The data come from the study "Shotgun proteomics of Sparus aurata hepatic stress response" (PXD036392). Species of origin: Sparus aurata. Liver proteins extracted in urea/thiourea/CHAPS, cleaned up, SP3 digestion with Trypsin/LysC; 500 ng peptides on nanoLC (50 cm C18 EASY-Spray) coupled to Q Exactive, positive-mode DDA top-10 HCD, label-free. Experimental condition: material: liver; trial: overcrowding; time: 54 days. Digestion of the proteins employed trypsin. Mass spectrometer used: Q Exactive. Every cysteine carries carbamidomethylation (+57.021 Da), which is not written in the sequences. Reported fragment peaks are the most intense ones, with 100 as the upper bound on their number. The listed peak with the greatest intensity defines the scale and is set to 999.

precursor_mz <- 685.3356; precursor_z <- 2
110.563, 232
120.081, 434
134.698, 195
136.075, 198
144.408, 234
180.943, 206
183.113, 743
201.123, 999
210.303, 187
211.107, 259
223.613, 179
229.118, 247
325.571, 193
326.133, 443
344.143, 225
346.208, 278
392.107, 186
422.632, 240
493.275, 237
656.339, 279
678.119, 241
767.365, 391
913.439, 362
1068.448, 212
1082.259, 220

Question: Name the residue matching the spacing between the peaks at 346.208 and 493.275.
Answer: Delta = 147.067; match: phenylalanine (F) (residue mass 147.068).

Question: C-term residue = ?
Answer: That is lysine (K).

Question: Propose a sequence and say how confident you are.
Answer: EVDLEQYFQAK (firm, 99%)

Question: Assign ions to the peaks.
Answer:
* 120.081 = imm(F)
* 136.075 = imm(Y)
* 201.123 = a2+
* 211.107 = b2-H2O+
* 229.118 = b2+
* 326.133 = b3-H2O+
* 344.143 = b3+
* 346.208 = y3+
* 493.275 = y4+
* 656.339 = y5+
* 767.365 = y6-NH3+
* 913.439 = y7+

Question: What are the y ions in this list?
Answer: y3, y4, y5 and y7.